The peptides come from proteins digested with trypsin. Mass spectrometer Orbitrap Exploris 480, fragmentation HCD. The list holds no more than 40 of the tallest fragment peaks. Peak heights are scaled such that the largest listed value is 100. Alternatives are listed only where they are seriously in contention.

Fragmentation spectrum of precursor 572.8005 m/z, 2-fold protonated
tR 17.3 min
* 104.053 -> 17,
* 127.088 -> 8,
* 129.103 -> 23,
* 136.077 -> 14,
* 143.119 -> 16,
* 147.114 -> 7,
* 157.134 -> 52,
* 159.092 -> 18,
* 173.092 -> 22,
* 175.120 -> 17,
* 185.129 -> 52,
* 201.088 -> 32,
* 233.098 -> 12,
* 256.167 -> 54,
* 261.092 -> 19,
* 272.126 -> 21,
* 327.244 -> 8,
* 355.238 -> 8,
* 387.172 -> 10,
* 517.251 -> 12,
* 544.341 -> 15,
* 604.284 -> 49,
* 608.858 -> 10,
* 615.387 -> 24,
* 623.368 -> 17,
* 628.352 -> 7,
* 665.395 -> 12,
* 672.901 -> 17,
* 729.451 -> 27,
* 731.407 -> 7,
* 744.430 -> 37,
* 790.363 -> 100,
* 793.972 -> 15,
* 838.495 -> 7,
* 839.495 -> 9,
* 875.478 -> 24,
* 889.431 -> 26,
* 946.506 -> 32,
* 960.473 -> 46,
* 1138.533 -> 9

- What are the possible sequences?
  AIAVWSNGGNR
How sure: secure

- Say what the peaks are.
  790.363 → y7
256.167 → b3
185.129 → b2
157.134 → a2
604.284 → y6
960.473 → y9
889.431 → y8
159.092 → immonium W
175.120 → y1
517.251 → y5
387.172 → y7-NH3++
355.238 → b4
327.244 → a4
628.352 → b6

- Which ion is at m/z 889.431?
  The m/z 889.431 peak is y8, meaning the last 8 residues (VWSNGGNR), charge 1+.

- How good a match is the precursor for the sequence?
  Expected m/z 572.7965; deviation +6.9 ppm.

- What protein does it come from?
  Stage 0 sporulation protein A homolog (DEACI_0919, A0A8S0XVE5), residues 217 to 227.

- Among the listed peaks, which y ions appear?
  y1, y5, y6, y7, y8 and y9.